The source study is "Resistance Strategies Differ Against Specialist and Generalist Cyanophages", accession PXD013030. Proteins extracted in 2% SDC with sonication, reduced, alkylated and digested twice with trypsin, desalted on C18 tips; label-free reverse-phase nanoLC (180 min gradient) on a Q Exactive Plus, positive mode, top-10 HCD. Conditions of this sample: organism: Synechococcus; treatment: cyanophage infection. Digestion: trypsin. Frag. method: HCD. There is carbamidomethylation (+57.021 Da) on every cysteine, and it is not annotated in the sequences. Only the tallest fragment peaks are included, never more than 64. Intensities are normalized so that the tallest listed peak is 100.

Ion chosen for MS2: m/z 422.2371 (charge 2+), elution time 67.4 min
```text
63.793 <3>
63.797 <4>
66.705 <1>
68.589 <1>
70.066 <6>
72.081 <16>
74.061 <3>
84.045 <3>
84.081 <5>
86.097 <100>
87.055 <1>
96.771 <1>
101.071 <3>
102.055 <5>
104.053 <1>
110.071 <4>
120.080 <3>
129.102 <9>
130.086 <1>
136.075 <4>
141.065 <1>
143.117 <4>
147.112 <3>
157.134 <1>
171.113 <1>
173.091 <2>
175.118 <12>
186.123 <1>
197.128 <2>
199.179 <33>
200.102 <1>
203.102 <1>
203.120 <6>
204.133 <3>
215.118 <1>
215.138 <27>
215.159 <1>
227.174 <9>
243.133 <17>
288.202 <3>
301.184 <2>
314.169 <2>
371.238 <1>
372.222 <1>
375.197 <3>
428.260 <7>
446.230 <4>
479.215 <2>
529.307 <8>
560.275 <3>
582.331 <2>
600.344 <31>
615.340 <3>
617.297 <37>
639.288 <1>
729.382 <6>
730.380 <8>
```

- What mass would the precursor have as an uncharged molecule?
  842.460 Da, from (m/z − 1.00728) × 2.

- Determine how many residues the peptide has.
  A total of 8 residues.

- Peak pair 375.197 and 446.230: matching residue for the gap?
  Subtraction gives 71.033, which matches the residue mass of alanine (A) (71.037).

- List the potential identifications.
  LLGNAAER
Conf.: 99%

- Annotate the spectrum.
  86.097  immonium L/I
617.297  y(6)
199.179  a(2)
175.118  y(1)
227.174  b(2)
730.380  y(7)
102.055  immonium E
143.117  LG-CO internal
446.230  y(4)
375.197  y(3)
560.275  y(5)
84.045  immonium E-H2O
87.055  immonium N
171.113  LG internal

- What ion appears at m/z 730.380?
  m/z: 730.380 | Ion: y(7) | Description: the last 7 residues (LGNAAER), charge 1+